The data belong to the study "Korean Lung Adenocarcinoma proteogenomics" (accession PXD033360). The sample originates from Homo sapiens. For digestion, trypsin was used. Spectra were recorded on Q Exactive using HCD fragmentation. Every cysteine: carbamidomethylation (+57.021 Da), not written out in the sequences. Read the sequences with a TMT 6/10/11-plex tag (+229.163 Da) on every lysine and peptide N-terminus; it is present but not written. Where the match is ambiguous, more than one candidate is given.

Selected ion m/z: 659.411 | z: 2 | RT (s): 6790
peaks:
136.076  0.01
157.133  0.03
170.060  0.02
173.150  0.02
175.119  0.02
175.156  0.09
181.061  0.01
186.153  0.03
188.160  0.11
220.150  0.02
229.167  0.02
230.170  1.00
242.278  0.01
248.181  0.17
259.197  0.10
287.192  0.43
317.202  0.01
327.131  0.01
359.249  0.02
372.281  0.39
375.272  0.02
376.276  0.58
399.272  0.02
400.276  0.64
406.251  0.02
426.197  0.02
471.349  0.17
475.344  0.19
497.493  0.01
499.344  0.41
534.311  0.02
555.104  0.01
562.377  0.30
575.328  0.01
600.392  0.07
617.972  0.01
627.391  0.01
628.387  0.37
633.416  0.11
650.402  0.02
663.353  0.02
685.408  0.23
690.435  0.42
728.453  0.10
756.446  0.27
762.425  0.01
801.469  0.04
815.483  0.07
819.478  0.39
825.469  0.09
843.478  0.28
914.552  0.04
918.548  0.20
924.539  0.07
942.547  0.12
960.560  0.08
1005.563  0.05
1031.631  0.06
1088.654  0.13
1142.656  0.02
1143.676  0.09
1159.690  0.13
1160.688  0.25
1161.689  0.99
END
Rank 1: GLVEGASVK
P(correct): 99%
Modifications: only the fixed ones
Elemental formula: C53[13C]8H106N12[15N]2O17
Explained intensity: 74%
Backbone bonds with an ion: 8 of 8
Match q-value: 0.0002
Protein's organism: Homo sapiens
Peak labels:
230.170 intact tag
259.197 a_1
287.192 b_1
359.249 y_1-NH3
372.281 a_2
376.276 y_1
400.276 b_2
471.349 a_3
475.344 y_2
499.344 b_3
562.377 y_3
600.392 a_4
628.387 b_4
633.416 y_4
650.402 precursor-H2O^2+
685.408 b_5
690.435 y_5
728.453 a_6
756.446 b_6
801.469 y_6-H2O
815.483 a_7
819.478 y_6
825.469 b_7-H2O
843.478 b_7
914.552 a_8
918.548 y_7
924.539 b_8-H2O
942.547 b_8
1031.631 y_8